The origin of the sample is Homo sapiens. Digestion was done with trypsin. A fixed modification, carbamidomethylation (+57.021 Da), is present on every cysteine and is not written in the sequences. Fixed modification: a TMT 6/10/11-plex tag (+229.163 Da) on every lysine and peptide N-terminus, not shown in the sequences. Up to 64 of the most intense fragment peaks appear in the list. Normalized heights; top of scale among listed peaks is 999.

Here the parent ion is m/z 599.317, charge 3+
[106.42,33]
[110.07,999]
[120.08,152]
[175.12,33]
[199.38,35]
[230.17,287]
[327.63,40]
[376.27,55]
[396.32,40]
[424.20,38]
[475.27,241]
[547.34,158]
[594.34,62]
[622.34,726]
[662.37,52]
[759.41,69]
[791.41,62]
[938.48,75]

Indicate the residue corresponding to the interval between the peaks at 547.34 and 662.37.
The observed gap, 115.03, agrees with the residue mass of aspartate (D), 115.03.

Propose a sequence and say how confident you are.
* SSAFHVFEDGNK (99%)

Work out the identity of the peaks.
immonium H: 110.07
immonium F: 120.08
intact tag: 230.17
y_1: 376.27
b_3: 475.27
y_3: 547.34
a_4: 594.34
b_4: 622.34
y_4: 662.37
y_5: 791.41
y_6: 938.48